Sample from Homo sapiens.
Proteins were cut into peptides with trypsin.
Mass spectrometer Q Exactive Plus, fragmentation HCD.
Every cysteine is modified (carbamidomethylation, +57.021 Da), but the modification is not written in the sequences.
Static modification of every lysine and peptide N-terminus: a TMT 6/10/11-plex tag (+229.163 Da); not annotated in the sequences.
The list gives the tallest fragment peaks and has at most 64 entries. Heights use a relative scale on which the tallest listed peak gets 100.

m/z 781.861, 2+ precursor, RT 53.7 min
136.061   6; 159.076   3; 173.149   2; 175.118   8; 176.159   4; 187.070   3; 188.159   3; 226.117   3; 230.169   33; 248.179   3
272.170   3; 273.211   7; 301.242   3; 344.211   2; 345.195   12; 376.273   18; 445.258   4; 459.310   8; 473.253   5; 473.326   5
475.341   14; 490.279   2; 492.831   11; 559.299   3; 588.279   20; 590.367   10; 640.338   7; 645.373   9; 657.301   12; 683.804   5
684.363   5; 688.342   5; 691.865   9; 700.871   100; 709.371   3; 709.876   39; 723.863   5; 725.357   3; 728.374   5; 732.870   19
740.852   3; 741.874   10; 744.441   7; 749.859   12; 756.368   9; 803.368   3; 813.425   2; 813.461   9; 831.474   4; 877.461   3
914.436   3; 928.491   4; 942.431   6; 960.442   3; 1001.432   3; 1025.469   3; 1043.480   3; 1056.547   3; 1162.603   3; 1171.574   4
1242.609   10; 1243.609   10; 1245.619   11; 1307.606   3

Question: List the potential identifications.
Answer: DQDS[+79.9663]VGEM[+15.9949]K (prob. 99%)

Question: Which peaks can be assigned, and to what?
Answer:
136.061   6 n/a; 159.076   3 n/a; 173.149   2 n/a; 175.118   8 n/a; 176.159   4 n/a; 187.070   3 n/a; 188.159   3 n/a; 226.117   3 n/a; 230.169   33 whole tag; 248.179   3 n/a
272.170   3 n/a; 273.211   7 n/a; 301.242   3 n/a; 344.211   2 n/a; 345.195   12 b1+; 376.273   18 y1+; 445.258   4 a2+; 459.310   8 y2-CH4SO+; 473.253   5 b2+; 473.326   5 n/a
475.341   14 n/a; 490.279   2 n/a; 492.831   11 n/a; 559.299   3 n/a; 588.279   20 b3+; 590.367   10 n/a; 640.338   7 n/a; 645.373   9 y4-CH4SO+; 657.301   12 b4-H3PO4+; 683.804   5 n/a
684.363   5 n/a; 688.342   5 n/a; 691.865   9 n/a; 700.871   100 n/a; 709.371   3 y4+; 709.876   39 n/a; 723.863   5 n/a; 725.357   3 n/a; 728.374   5 n/a; 732.870   19 precursor-H3PO4++
740.852   3 n/a; 741.874   10 n/a; 744.441   7 y5-CH4SO+; 749.859   12 precursor-CH4SO++; 756.368   9 b5-H3PO4+; 803.368   3 n/a; 813.425   2 n/a; 813.461   9 n/a; 831.474   4 n/a; 877.461   3 y6-H3PO4+
914.436   3 n/a; 928.491   4 n/a; 942.431   6 b7-H3PO4+; 960.442   3 n/a; 1001.432   3 n/a; 1025.469   3 n/a; 1043.480   3 n/a; 1056.547   3 n/a; 1162.603   3 n/a; 1171.574   4 n/a
1242.609   10 n/a; 1243.609   10 n/a; 1245.619   11 n/a; 1307.606   3 n/a

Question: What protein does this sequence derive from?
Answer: Ribosome quality control complex subunit NEMF (NEMF, O60524), residues 760 to 768.

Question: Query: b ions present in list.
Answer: b1, b2 and b3.

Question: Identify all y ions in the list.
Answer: y1 and y4.

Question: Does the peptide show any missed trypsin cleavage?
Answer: No missed sites.